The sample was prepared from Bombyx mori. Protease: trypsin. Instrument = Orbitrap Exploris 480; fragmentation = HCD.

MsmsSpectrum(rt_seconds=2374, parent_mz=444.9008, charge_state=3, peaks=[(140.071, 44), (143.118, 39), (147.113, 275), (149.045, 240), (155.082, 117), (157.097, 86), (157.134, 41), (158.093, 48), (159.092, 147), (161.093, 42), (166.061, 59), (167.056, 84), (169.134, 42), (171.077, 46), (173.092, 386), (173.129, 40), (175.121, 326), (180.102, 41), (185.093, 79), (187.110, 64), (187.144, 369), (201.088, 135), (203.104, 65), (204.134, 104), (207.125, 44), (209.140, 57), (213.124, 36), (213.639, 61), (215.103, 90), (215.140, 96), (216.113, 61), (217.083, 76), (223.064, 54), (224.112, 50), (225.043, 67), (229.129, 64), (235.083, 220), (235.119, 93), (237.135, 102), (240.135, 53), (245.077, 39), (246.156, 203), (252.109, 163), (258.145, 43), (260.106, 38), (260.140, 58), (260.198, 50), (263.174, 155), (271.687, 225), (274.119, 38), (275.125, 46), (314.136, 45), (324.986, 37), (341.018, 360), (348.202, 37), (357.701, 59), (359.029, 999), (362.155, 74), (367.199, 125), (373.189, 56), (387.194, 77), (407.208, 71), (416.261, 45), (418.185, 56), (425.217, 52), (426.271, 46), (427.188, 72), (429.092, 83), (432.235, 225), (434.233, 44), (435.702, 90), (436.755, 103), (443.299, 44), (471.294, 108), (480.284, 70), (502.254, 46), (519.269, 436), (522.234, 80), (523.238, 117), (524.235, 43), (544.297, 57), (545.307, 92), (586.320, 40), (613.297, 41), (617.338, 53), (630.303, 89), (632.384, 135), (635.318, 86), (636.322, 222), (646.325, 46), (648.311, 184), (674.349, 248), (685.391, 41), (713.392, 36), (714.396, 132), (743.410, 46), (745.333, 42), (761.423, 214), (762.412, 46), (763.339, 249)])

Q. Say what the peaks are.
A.
- 175.121: y1
- 246.156: y2
- 432.235: y3
- 519.269: y4
- 260.140: y4++
- 648.311: y5
- 763.339: y6
- 471.294: b4
- 685.391: b6
- 158.093: y1-NH3
- 229.129: y2-NH3
- 630.303: y5-H2O
- 745.333: y6-H2O
- 443.299: a4
- 159.092: imm. W

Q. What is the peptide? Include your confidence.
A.
- KKDVVDESWAR, probability 99%